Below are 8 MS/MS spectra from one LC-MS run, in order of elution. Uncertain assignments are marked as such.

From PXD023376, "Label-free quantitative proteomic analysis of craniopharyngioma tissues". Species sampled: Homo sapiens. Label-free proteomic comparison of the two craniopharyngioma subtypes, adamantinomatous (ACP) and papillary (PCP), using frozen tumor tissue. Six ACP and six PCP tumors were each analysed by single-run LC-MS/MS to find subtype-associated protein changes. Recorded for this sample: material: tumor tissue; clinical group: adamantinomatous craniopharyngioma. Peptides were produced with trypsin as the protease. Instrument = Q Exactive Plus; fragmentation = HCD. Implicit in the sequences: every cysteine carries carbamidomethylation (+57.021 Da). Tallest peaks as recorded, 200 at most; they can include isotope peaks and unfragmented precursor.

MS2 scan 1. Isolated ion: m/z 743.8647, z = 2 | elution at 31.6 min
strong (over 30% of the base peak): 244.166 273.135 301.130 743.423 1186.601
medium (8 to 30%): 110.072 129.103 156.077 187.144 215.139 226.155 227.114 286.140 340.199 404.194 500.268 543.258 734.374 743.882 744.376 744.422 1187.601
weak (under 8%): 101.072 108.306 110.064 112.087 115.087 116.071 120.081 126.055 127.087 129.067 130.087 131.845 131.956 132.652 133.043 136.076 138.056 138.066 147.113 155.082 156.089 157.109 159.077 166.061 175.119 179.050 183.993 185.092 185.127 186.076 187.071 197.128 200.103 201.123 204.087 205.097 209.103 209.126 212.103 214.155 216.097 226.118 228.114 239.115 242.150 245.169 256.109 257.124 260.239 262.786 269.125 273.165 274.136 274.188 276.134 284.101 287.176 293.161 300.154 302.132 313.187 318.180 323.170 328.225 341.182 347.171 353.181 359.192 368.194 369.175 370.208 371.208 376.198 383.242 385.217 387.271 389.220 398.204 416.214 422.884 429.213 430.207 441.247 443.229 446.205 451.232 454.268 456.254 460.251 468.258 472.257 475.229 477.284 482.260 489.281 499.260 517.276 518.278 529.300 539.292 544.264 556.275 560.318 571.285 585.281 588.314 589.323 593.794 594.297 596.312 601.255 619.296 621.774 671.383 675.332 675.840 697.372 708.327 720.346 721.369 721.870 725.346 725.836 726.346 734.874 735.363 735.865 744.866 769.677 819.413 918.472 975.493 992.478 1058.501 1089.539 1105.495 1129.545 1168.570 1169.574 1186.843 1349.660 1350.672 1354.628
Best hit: HYPNGVVTVNCAR (near certain, 99%)
Peaks accounted for: y11+ = 1186.601, b2+ = 301.130, a2+ = 273.135, Imm-H = 110.072, y11+ M+1 = 1187.601, y1+ = 175.119, y7+ = 819.413, Imm-Y = 136.076, y6+ = 720.346, y11-NH3+ = 1169.574, y9+ = 975.493, y12+ = 1349.660, internal-NGVV = 370.208, b2+ M+1 = 302.132, y10+ = 1089.539, y11++ = 593.794, y8-NH3++ = 451.232, internal-PNGV = 368.194, internal-PNG = 269.125, y11++ M+1 = 594.297, p-NH3++ = 735.363, y12+ M+1 = 1350.672, y11-NH3++ = 585.281, y12++ = 675.332, y12++ M+1 = 675.840, internal-NGVV M+1 = 371.208, y8+ = 918.472, y11-H2O+ = 1168.570, y5+ = 619.296, a2+ M+1 = 274.136, Imm-R-NH3 = 112.087, p-NH3++ M+1 = 735.865, y1-H2O+ = 157.109, Imm-C(cam) = 133.043

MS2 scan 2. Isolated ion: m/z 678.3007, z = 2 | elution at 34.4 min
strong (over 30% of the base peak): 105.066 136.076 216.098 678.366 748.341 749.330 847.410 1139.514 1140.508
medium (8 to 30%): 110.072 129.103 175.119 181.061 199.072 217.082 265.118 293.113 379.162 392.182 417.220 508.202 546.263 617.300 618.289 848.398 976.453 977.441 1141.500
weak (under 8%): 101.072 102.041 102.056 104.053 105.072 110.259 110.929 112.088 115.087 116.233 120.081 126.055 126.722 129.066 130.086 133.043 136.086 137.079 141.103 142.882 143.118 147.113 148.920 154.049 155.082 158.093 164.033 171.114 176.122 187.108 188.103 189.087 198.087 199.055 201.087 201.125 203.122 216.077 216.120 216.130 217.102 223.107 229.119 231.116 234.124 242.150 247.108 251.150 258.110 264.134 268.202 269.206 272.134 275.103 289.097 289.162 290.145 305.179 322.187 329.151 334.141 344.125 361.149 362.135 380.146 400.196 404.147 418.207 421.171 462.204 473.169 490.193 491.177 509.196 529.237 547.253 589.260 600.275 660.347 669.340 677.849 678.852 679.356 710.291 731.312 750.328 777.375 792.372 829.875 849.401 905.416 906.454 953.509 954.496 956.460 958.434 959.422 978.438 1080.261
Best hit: SQYEVMAEQN[Deamidated]R (long shot, 30%) / SQYEVMAEQ[Deamidated]NR (long shot, 30%) / SQYEVMAEQNR picked at isotope +1 (long shot, 20%) / anything else (long shot, 20%)
Peaks accounted for for the leading candidate: b2+ = 216.098, y9+ = 1140.508, Imm-Y = 136.076, y6+ = 749.330, internal-YE = 293.113, y7+ = 848.398, y8+ = 977.441, y1+ = 175.119, y5+ = 618.289, b3+ = 379.162, b2-NH3+ = 199.072, b4+ = 508.202, internal-YE-CO = 265.118, internal-YEV = 392.182, y4+ = 547.253, y3+ = 418.207, Imm-Q = 101.072, b4-NH3+ = 491.177, y6+ M+1 = 750.328, y8+ M+1 = 978.438, y2+ = 290.145, b3-NH3+ = 362.135, y8-H2O+ = 959.422, b4-H2O+ = 490.193, y6-H2O+ = 731.312, b2-H2O+ = 198.087, a2+ = 188.103, Imm-E = 102.056, y3-H2O+ = 400.196, internal-EV-CO = 201.125, y7+ M+1 = 849.401, internal-AE = 201.087, y5-H2O+ = 600.275, internal-VM = 231.116, y1-NH3+ = 158.093, y4-H2O+ = 529.237, Imm-Y M+1 = 137.079, internal-EV = 229.119, Imm-R-NH3 = 112.088, internal-VM-CO = 203.122, b3-H2O+ = 361.149, internal-EQ = 258.110, Imm-M = 104.053, y1+ M+1 = 176.122, internal-QYE = 421.171, b5-H2O+ = 589.260, internal-YE-H2O = 275.103

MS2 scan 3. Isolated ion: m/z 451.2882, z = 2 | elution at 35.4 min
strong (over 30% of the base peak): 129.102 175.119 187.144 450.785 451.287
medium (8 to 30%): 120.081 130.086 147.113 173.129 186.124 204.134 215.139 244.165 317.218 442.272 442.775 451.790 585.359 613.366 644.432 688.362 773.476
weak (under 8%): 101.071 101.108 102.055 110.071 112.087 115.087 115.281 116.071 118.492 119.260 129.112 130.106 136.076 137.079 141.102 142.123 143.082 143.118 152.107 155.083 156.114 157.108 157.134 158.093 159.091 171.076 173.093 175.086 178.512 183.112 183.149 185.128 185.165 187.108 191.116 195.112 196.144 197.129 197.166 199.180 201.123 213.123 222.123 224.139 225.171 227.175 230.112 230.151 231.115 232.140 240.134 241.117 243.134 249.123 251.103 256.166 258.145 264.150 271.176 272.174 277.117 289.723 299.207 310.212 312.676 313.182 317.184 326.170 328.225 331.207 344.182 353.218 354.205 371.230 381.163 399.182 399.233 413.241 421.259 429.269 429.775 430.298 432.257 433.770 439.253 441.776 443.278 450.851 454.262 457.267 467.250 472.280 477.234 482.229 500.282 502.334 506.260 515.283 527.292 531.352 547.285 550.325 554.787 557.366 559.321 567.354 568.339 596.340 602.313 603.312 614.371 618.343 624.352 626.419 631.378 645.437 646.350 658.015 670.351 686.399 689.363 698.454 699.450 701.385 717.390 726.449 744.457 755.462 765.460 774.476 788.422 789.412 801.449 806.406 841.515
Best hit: KELTLLGK (near certain, 99%)
Peaks accounted for: y1-H2O+ = 129.102, p++ = 451.287, p-NH3++ = 442.775, y2+ = 204.134, y7+ = 773.476, y1+ = 147.113, y6+ = 644.432, y1-NH3+ = 130.086, y3+ = 317.218, p++ M+1 = 451.790, y2-H2O+ = 186.124, b5+ = 585.359, b2-H2O+ = 240.134, b6+ = 698.454, internal-LTL-H2O = 310.212, b2-NH3+ = 241.117, y7+ M+1 = 774.476, y2-NH3+ = 187.108, y5+ = 531.352, internal-ELT = 344.182, p-NH3++ M+1 = 443.278, internal-ELT-H2O = 326.170, y4+ = 430.298, b2+ = 258.145, internal-ELTL = 457.267, y6+ M+1 = 645.437, b7+ = 755.462, b4-H2O+ = 454.262, b3+ = 371.230, Imm-E = 102.055, internal-LTL = 328.225, b4+ = 472.280, a1+ = 101.108, b5-NH3+ = 568.339, b5-H2O+ = 567.354, b3-NH3+ = 354.205, a5+ = 557.366, y1-H2O+ M+1 = 130.106, b3-H2O+ = 353.218, a2+ = 230.151, y6-H2O+ = 626.419, y3-H2O+ = 299.207

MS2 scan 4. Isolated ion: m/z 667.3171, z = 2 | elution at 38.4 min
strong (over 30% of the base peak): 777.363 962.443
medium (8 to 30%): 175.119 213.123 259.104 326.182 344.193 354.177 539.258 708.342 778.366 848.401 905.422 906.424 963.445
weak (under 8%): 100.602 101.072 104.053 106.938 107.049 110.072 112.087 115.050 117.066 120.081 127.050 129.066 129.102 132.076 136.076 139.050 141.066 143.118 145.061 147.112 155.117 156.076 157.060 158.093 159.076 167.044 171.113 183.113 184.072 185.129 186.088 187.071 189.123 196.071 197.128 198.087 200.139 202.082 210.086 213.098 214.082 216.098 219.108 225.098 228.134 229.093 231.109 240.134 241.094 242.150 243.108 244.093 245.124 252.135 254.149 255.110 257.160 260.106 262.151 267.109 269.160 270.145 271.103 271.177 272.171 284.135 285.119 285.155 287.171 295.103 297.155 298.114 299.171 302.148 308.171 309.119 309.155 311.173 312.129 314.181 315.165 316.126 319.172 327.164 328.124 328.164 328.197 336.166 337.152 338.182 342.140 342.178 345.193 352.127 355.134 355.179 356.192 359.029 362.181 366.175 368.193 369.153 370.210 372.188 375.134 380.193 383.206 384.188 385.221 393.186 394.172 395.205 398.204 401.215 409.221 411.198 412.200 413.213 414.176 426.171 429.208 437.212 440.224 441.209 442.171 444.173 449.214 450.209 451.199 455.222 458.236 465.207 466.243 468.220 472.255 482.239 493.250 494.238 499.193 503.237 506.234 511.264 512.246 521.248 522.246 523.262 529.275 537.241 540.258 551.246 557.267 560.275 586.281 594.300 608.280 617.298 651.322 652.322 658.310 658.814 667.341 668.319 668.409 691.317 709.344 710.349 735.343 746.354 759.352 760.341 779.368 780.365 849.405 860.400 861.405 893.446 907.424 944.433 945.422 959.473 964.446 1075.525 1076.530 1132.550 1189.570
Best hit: NSGLGENETLSGR (near certain, 99%)
Peaks accounted for: y9+ = 962.443, y8+ = 905.422, y9+ M+1 = 963.445, a4+ = 344.193, b3+ = 259.104, b4-H2O+ = 354.177, y1+ = 175.119, y8+ M+1 = 906.424, b3-H2O+ = 241.094, internal-GLG = 228.134, b5-H2O+ = 411.198, b4+ = 372.188, b2-H2O+ = 184.072, y3+ = 319.172, a5+ = 401.215, b2+ = 202.082, y9+ M+2 = 964.446, y10+ = 1075.525, p-H2O++ = 658.310, a3+ = 231.109, y3-NH3+ = 302.148, y9-NH3+ = 945.422, y1-NH3+ = 158.093, a4+ M+1 = 345.193, y9-H2O+ = 944.433, y10+ M+1 = 1076.530, b5+ = 429.208, y11+ = 1132.550, b4-H2O+ M+1 = 355.179, y8+ M+2 = 907.424, Imm-R-NH3 = 112.087, internal-SGLG = 315.165, b5-H2O+ M+1 = 412.200, b3+ M+1 = 260.106, p-H2O++ M+1 = 658.814

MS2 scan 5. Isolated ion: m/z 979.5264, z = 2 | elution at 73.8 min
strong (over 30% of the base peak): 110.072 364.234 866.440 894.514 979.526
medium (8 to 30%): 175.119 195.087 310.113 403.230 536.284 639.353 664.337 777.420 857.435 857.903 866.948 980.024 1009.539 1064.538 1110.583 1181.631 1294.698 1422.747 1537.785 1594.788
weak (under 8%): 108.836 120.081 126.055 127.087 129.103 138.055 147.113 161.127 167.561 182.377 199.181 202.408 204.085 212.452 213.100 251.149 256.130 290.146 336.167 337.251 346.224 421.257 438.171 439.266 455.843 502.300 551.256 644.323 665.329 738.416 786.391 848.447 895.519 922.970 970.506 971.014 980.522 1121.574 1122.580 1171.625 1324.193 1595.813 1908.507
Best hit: HGLIN[Deamidated]AGYRAIDSLSIEK (toss-up, 55%) / anything else (toss-up, 45%)
Peaks accounted for: p++ = 979.526, Imm-H = 110.072, p++ M+1 = 980.024, b7+ = 664.337, b5+ = 536.284, y13+ = 1422.747, b2+ = 195.087, y11+ = 1294.698, y14+ = 1537.785, b4+ = 421.257, p++ M+2 = 980.522, p-H2O++ = 970.506, p-H2O++ M+1 = 971.014, y1-H2O+ = 129.103, y1+ = 147.113

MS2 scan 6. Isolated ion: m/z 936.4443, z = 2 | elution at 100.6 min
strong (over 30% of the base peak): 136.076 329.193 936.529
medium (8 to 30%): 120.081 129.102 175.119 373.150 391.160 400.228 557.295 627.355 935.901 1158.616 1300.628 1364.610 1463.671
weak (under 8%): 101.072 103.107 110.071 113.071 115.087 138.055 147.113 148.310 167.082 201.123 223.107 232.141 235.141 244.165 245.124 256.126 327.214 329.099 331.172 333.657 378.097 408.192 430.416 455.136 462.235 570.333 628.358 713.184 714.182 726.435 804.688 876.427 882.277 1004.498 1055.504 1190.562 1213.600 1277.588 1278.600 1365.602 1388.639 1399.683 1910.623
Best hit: RSYVSSGEM[Oxidation]MVGGLAPGR picked at isotope +2 (toss-up, 60%) / RSYVSSGEMM[Oxidation]VGGLAPGR picked at isotope +2 (long shot, 25%)
The doubt is over which residue is modified.
Peaks accounted for for the leading candidate: Imm-Y = 136.076, y3+ = 329.193, y14+ = 1364.610, y14-CH4SO+ = 1300.628, y7+ = 627.355, y4+ = 400.228, y1+ = 175.119, y15+ = 1463.671, y14+ M+1 = 1365.602, y12+ = 1190.562, y8+ = 726.435, y13+ = 1277.588, y13-CH4SO+ = 1213.600, y7+ M+1 = 628.358, y13+ M+1 = 1278.600, y10+ = 1004.498, y6+ = 570.333, y2+ = 232.141

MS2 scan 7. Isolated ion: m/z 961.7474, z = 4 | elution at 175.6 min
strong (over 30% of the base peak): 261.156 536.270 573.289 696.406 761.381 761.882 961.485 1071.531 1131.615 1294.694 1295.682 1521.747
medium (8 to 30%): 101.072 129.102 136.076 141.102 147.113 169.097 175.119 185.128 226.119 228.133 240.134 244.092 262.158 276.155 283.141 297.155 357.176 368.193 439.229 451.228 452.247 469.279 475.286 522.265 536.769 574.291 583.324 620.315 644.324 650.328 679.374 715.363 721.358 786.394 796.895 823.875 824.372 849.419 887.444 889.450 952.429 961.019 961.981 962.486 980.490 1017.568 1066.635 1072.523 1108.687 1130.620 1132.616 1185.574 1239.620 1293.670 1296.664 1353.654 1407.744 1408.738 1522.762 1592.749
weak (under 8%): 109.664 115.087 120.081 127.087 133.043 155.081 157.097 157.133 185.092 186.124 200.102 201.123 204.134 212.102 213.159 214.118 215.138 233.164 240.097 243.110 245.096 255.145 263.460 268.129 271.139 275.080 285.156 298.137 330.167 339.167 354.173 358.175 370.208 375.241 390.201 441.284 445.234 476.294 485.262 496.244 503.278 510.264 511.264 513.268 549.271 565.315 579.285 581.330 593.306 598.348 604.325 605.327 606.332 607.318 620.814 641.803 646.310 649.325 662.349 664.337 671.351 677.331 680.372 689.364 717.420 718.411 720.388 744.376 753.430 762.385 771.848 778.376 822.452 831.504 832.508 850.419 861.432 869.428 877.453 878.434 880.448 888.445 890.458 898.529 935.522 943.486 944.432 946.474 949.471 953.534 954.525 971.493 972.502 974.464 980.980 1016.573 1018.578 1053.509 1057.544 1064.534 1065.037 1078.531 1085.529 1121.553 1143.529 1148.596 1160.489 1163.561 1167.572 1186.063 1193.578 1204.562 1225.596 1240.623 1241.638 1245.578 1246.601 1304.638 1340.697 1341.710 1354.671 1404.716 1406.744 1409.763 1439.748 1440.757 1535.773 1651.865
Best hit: no peptide assigned

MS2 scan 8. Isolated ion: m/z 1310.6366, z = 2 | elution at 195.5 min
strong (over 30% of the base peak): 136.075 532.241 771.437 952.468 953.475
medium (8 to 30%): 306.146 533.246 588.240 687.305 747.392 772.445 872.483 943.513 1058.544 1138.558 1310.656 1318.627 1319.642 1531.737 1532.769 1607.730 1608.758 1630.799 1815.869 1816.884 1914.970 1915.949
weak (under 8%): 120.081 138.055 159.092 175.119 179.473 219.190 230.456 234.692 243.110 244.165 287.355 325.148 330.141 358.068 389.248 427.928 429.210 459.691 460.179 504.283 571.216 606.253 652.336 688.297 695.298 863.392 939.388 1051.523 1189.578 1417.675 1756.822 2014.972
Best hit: EFSNQVVGQVNVEMDATPGIDLTR picked at isotope +1 (likely, 80%) / EFSNQVVGQ[Deamidated]VNVEMDATPGIDLTR (long shot, 5%)
Either deamidation, or the instrument picked a heavier isotope.
Peaks accounted for for the leading candidate: y7+ = 771.437, y17+ M+1 = 1816.884, y9+ = 943.513, y14+ = 1531.737, y15+ = 1630.799, y12+ = 1318.627, y8+ = 872.483, b5-H2O+ = 588.240, y17+ = 1815.869, y18+ = 1914.970, b6-H2O+ = 687.305, y10+ = 1058.544, y7+ M+1 = 772.445, b5+ = 606.253, b6-NH3+ = 688.297, y13+ = 1417.675, y3+ = 389.248, Imm-F = 120.081, y11+ = 1189.578, y4+ = 504.283, internal-NQ = 243.110, y1+ = 175.119, internal-SNQV = 429.210, b4-H2O+ = 460.179, internal-SNQ = 330.141